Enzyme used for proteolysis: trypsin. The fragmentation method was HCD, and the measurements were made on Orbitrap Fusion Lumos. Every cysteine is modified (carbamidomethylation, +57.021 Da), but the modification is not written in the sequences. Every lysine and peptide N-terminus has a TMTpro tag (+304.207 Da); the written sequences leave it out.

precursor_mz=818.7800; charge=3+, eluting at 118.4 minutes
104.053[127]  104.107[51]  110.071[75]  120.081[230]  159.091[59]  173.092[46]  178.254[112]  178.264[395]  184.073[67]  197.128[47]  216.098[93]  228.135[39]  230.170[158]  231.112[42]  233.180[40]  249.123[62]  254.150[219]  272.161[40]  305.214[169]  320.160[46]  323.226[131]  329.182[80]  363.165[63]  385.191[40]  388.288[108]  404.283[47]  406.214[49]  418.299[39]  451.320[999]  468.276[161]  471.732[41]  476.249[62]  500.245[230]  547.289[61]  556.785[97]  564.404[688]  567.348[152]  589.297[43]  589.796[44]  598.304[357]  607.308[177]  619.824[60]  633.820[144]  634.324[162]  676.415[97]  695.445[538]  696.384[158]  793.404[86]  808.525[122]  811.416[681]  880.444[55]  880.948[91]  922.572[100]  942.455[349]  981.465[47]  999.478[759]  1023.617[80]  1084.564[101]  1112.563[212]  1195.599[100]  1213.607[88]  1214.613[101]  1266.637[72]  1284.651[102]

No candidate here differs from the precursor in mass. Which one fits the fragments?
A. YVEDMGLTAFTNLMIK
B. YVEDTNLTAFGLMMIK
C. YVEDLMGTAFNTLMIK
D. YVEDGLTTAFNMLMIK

Answer: A

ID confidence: secure
Peak assignments:
451.320 y1+ +K
564.404 y2+ +I
695.445 y3+ +M
808.525 y4+ +L
922.572 y5+ +N
1023.617 y6+ +T
468.276 b1+ +Y
567.348 b2+ +V
696.384 b3+ +E
811.416 b4+ +D
942.455 b5+ +M
999.478 b6+ +G
1112.563 b7+ +L
1213.607 b8+ +T
1284.651 b9+ +A
793.404 b4-H2O+
981.465 b6-H2O+
1195.599 b8-H2O+
1266.637 b9-H2O+
1084.564 a7+
173.092 internal TA
216.098 internal TN
228.135 internal NL
231.112 internal FT-H2O
249.123 internal FT
254.150 internal GLT-H2O
272.161 internal GLT
320.160 internal TAF
329.182 internal TNL
363.165 internal FTN
476.249 internal FTNL
104.053 immonium M
120.081 immonium F
305.214 tag ion
1214.613 b8+ 13C